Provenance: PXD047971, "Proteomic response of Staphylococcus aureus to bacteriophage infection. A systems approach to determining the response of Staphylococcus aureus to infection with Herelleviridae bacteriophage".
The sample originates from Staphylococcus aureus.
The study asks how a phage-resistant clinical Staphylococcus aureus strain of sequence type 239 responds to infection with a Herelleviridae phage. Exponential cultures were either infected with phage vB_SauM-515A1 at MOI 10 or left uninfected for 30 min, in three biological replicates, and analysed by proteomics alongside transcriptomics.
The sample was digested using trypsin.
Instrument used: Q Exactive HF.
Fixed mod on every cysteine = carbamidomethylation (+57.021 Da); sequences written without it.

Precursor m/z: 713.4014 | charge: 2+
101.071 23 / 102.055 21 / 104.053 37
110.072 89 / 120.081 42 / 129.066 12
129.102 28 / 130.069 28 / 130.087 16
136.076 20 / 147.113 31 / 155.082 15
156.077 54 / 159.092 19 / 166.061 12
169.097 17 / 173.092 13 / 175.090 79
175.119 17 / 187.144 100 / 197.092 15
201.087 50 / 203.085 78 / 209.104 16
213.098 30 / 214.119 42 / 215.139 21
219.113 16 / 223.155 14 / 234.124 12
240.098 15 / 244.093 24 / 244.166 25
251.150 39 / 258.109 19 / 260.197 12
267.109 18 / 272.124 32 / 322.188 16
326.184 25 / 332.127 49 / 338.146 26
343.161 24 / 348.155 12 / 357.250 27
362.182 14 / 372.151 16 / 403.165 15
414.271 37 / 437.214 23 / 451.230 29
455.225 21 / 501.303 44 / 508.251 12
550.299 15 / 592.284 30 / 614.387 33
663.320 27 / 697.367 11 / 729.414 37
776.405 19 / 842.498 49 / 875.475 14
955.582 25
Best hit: VNEQIIDISGPLK [near certain]
Modified residues: none | Elemental formula: C63H108N16O21 | Calculated mass: 1424.7875 Da | Cleavages seen: 11 of 12 | Measured neutral mass: 1424.788 Da | Order not fixed by the main ion series: V1-N2
Marked peaks:
101.071 23 <immonium Q> / 102.055 21 <immonium E> / 104.053 37 <none>
110.072 89 <none> / 120.081 42 <none> / 129.066 12 <none>
129.102 28 <y1-H2O> / 130.069 28 <none> / 130.087 16 <y1-NH3>
136.076 20 <none> / 147.113 31 <y1> / 155.082 15 <none>
156.077 54 <none> / 159.092 19 <none> / 166.061 12 <none>
169.097 17 <none> / 173.092 13 <none> / 175.090 79 <none>
175.119 17 <none> / 187.144 100 <none> / 197.092 15 <b2-NH3>
201.087 50 <none> / 203.085 78 <none> / 209.104 16 <none>
213.098 30 <none> / 214.119 42 <b2> / 215.139 21 <none>
219.113 16 <none> / 223.155 14 <none> / 234.124 12 <none>
240.098 15 <none> / 244.093 24 <none> / 244.166 25 <none>
251.150 39 <none> / 258.109 19 <none> / 260.197 12 <y2>
267.109 18 <none> / 272.124 32 <none> / 322.188 16 <none>
326.184 25 <none> / 332.127 49 <none> / 338.146 26 <none>
343.161 24 <b3> / 348.155 12 <none> / 357.250 27 <y3>
362.182 14 <none> / 372.151 16 <internal NEQ> / 403.165 15 <none>
414.271 37 <y4> / 437.214 23 <none> / 451.230 29 <none>
455.225 21 <none> / 501.303 44 <y5> / 508.251 12 <none>
550.299 15 <none> / 592.284 30 <none> / 614.387 33 <y6>
663.320 27 <none> / 697.367 11 <none> / 729.414 37 <y7>
776.405 19 <none> / 842.498 49 <y8> / 875.475 14 <none>
955.582 25 <y9>